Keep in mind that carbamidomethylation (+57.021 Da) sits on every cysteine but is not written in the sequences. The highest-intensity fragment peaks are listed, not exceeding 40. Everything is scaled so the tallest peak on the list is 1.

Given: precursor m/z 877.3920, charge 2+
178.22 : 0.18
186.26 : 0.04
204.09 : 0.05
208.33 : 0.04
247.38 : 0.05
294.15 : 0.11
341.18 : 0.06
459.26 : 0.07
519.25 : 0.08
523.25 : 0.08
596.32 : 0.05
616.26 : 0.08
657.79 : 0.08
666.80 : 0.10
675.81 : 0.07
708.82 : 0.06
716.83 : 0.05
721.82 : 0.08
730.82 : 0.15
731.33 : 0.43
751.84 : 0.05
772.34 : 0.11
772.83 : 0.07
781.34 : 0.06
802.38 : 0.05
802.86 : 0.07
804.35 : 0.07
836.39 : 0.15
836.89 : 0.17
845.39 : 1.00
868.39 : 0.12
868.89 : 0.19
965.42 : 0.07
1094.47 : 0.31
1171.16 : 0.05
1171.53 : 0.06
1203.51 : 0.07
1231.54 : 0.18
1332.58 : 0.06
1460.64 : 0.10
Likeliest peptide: SSTSRPDAYEHTQM[Oxidation]K
Probability: 0.99
Modified residues: oxidation on M14
Elemental formula: C71H112N22O28S
Calculated mass: 1752.7737 Da
Mass error: -2.4 ppm
Backbone bonds with an ion: 9 of 14
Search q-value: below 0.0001
Source protein: B-cell receptor-associated protein 29 (BCAP29, Q9UHQ4)
Protein positions: 82-96
Species: Homo sapiens
Neutral mass: 1752.769 Da
Identified fragments:
294.15 y2
523.25 y4
519.25 b5
731.33 b7
802.38 b8
965.42 b9
1094.47 b10
1231.54 b11
616.26 b11 2+
1332.58 b12
666.80 b12 2+
1460.64 b13
730.82 b13 2+
804.35 b14 2+
459.26 y4-CH4SO
596.32 y5-CH4SO
772.34 y6-NH3
781.34 y13-H2O 2+
657.79 b12-H2O 2+
721.82 b13-H2O 2+
845.39 prec-CH4SO 2+
868.39 prec-H2O 2+
868.89 prec-NH3 2+

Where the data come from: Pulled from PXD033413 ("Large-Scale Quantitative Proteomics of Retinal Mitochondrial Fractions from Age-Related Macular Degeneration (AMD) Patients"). Source species: Homo sapiens. Sample details: material: retinal pigment epithelium, organelle-enriched fraction; clinical group: early AMD (Minnesota Grading System stage 2). The digestion used trypsin. Measurements were performed with Orbitrap Fusion Lumos as the instrument.